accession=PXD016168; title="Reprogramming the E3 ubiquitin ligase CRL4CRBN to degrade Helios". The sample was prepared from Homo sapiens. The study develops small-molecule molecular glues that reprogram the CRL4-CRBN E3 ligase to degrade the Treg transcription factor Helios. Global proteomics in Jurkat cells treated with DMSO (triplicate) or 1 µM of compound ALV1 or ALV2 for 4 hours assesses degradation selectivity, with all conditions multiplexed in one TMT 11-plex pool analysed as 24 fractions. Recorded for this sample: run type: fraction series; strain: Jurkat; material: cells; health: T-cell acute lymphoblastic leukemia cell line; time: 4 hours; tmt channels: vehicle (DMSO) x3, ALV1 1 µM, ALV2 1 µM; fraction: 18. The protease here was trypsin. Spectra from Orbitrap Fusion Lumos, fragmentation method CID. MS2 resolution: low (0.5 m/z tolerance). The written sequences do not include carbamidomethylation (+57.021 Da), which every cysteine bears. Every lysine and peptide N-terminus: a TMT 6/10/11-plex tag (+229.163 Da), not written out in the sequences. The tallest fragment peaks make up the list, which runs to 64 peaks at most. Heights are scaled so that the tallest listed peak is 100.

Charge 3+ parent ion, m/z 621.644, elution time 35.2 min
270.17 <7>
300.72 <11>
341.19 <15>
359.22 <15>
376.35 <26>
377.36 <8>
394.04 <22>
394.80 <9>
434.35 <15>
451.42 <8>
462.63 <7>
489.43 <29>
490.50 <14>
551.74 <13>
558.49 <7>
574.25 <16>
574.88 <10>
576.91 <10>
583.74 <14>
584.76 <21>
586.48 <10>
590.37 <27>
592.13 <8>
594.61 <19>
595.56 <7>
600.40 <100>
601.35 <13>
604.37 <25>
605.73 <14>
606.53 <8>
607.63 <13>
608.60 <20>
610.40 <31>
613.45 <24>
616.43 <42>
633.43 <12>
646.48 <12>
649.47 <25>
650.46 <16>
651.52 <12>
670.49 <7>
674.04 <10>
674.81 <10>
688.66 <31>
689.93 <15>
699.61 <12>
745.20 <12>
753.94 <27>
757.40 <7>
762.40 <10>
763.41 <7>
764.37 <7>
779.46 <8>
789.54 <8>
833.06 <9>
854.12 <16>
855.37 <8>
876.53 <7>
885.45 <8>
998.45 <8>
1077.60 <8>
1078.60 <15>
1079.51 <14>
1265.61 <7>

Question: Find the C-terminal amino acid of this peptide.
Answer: Lysine, written K.

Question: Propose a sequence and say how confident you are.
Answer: ENCELSDHCIK
Chance of being right: 99%

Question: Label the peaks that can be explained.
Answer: 376.35 -> y1, 489.43 -> y2, 649.47 -> y3, 394.04 -> y4 2+, 451.42 -> y5 2+, 551.74 -> y7 2+, 359.22 -> b1, 633.43 -> b3, 762.40 -> b4, 1077.60 -> b7, 377.36 -> y1 isotope

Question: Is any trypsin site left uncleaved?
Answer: There are none.